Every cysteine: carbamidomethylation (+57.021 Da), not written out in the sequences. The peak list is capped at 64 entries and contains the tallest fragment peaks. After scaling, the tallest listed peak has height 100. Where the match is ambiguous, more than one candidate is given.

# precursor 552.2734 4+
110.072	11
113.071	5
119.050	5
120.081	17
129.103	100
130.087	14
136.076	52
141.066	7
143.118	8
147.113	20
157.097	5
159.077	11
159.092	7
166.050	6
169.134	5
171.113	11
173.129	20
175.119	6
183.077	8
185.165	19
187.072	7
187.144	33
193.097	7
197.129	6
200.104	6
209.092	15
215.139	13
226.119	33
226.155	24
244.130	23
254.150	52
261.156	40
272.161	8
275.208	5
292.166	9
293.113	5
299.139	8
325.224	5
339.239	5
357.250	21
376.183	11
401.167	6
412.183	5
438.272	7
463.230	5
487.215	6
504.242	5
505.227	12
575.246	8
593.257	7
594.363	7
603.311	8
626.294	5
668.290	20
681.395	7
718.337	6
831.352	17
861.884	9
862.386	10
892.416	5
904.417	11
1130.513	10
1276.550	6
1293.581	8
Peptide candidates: {"IGTLVGEDKYGNKYYEDNK": "99%"}
Elemental formula: C98H148N24O34
Calculated mass: 2205.0590 Da
Error: +2.5 ppm
Bond coverage: 11 of 18
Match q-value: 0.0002
From protein: NADH dehydrogenase [ubiquinone] 1 alpha subcomplex subunit 12 (Ndufa12, Q7TMF3)
Measured neutral mass: 2205.064 Da
Peak annotations: 147.113 -> y1 +K; 261.156 -> y2 +N; 376.183 -> y3 +D; 505.227 -> y4 +E; 668.290 -> y5 +Y; 831.352 -> y6 +Y; 1130.513 -> y9 +GNK; 1293.581 -> y10 +Y; 861.884 -> y14^2; 171.113 -> b2 +IG; 272.161 -> b3 +T; 129.103 -> y1-H2O; 130.087 -> y1-NH3; 244.130 -> y2-NH3; 487.215 -> y4-H2O; 1276.550 -> y10-NH3; 254.150 -> b3-H2O; 143.118 -> a2; 401.167 -> int(VGED); 463.230 -> int(KYGN); 136.076 -> Y immonium; 862.386 -> y14^2 13C

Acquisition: Species: Mus musculus. Sample details: strain: C57BL/6J; material: isolated lung alveolar type 2 cells; genotype: Sftpc I73T knock-in (I73T/CreERT). The sample was digested using trypsin. Spectra from Q Exactive HF, fragmentation method HCD.